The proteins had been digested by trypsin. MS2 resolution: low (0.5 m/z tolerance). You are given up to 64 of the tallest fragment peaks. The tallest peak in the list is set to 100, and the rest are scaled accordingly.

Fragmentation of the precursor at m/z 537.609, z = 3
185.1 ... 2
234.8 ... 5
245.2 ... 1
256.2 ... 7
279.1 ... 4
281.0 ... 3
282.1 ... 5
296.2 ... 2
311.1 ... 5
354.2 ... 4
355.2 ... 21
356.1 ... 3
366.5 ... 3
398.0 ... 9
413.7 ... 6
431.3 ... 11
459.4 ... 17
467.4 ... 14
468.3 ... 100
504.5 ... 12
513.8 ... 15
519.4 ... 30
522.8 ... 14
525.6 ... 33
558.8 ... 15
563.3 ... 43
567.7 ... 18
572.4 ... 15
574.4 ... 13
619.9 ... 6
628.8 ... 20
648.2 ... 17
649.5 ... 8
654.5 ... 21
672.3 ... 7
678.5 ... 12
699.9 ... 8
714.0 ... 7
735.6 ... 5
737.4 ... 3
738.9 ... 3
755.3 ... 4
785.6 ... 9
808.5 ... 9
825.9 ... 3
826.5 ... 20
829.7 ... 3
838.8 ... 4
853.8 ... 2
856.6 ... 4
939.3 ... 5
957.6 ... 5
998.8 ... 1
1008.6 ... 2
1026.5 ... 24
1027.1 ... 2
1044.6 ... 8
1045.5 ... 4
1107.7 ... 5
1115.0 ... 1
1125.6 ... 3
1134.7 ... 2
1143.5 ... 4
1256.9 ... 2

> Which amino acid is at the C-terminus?
Arginine, i.e. R.

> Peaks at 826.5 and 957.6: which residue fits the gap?
The residue mass of methionine (M) is 131.0, which matches the gap of 131.1.

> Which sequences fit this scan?
ESFLDYAMSVIVAR(+10)
Reliability: 99%

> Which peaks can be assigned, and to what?
185.1 = y1 | 256.2 = y2 | 355.2 = y3 | 468.3 = y4 | 234.8 = y4++ | 654.5 = y6 | 785.6 = y7 | 856.6 = y8 | 1134.7 = y10 | 755.3 = b6 | 826.5 = b7 | 413.7 = b7++ | 957.6 = b8 | 1044.6 = b9 | 522.8 = b9++ | 1143.5 = b10 | 572.4 = b10++ | 628.8 = b11++ | 678.5 = b12++ | 714.0 = b13++ | 558.8 = y10-H2O++ | 574.4 = b5-H2O | 737.4 = b6-H2O | 808.5 = b7-H2O | 1026.5 = b9-H2O | 513.8 = b9-H2O++ | 1125.6 = b10-H2O | 563.3 = b10-H2O++ | 619.9 = b11-H2O++ | 567.7 = y5 or y10++ | 356.1 = y3 isotope | 1045.5 = b9 isotope